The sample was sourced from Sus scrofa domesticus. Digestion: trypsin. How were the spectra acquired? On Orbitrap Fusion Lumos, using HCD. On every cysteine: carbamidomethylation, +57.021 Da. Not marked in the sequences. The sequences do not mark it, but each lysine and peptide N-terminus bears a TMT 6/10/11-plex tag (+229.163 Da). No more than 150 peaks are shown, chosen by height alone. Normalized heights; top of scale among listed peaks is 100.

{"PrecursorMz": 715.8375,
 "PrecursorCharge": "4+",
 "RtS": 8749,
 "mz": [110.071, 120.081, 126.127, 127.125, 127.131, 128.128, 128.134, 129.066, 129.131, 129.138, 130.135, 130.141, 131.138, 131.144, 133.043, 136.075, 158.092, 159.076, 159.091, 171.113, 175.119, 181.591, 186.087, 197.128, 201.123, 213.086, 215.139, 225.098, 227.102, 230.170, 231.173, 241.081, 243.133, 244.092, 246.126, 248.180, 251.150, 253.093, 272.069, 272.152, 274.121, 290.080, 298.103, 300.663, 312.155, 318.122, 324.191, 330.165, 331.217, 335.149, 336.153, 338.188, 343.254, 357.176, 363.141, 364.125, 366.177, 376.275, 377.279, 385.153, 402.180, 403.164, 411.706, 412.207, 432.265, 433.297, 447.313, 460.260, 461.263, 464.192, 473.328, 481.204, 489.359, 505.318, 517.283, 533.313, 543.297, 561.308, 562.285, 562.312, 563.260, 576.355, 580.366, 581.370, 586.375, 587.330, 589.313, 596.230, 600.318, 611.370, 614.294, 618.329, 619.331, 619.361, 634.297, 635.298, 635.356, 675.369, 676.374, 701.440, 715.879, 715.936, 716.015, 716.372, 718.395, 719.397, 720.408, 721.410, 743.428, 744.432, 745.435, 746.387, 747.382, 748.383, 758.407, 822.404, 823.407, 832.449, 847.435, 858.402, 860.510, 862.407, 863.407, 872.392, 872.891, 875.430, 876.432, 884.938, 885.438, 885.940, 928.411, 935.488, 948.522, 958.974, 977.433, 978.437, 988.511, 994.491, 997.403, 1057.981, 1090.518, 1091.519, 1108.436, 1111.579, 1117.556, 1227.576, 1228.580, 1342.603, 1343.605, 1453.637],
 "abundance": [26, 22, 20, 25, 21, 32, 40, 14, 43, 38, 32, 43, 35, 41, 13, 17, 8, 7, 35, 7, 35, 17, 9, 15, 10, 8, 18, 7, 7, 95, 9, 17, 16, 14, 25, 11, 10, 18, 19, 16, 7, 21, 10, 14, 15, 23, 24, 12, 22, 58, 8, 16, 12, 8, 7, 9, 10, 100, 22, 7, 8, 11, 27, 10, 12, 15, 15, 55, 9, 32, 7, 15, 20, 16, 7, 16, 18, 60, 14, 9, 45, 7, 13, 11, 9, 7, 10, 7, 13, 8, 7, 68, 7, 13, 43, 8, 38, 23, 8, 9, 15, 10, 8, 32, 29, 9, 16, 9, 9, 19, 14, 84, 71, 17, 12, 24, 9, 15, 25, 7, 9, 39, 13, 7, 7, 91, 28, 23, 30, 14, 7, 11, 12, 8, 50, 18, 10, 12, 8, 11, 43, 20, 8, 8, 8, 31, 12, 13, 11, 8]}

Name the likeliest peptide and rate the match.
TETGQELECLQDHLDDLAVECR, probability 99%

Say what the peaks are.
cleaved tag	230.17
b(6)	875.43
b(5)	746.39
b(4)	618.33
b(3)	561.31
y(2)	335.15
b(2)	460.26
y(8)	977.43
y(4)	563.26
reporter	129.13
reporter	130.14
y(9)	1090.52
y(5)	634.30
reporter	131.14
reporter	128.13
y(7)	862.41
reporter	129.14
reporter	131.14
y(1)	175.12
y(3)	464.19
reporter	128.13
reporter	130.14
y(10)	1227.58
a(5)	718.40
b(6) M+1	876.43
H immonium	110.07
a(6)	847.44
CL-CO internal	246.13
reporter	127.13
y(2)-NH3	318.12
b(1)	331.22
reporter	127.13
EC internal	290.08
reporter	126.13
y(9) M+1	1091.52
EC-H2O internal	272.07
b(3)-H2O	543.30
EL-CO internal	215.14
DH internal	253.09
y(8) M+1	978.44
a(3)	533.31
EL internal	243.13
DHLD internal	481.20
QD internal	244.09
y(11)	1342.60
b(4)-H2O	600.32
C(cam) immonium	133.04
y(7) M+1	863.41
y(10) M+1	1228.58
a(2)	432.27
y(11) M+1	1343.61
y(17)^2	1057.98
LEC internal	403.16
HL internal	251.15
DHL internal	366.18
b(7)	988.51
a(5) M+1	719.40
GQ internal	186.09
b(3) M+1	562.31
cleaved tag M+1	231.17
b(2) M+1	461.26
b(8)	1117.56
y(5) M+1	635.30
y(1)-NH3	158.09
y(2) M+1	336.15
LQD internal	357.18
CLQ internal	402.18
y(12)-NH3	1453.64
y(14)^2	872.39
y(14)^2 M+1	872.89
b(6)-NH3	858.40
LEC-H2O internal	385.15
y(10)^2	614.29
CL internal	274.12
DH-CO internal	225.10
b(4) M+1	619.33
TG internal	159.08
AV internal	171.11

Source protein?
Golgi apparatus protein 1 (GLG1, A0A0B8RVW2), residues 650 to 671.

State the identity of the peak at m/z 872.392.
Peak m/z 872.392 -> y(14)^2: the last 14 residues (CLQDHLDDLAVECR), charge 2+.

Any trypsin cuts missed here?
No missed cleavages.

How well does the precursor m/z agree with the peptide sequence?
Theoretical m/z = 715.8377, thus error = -0.3 ppm.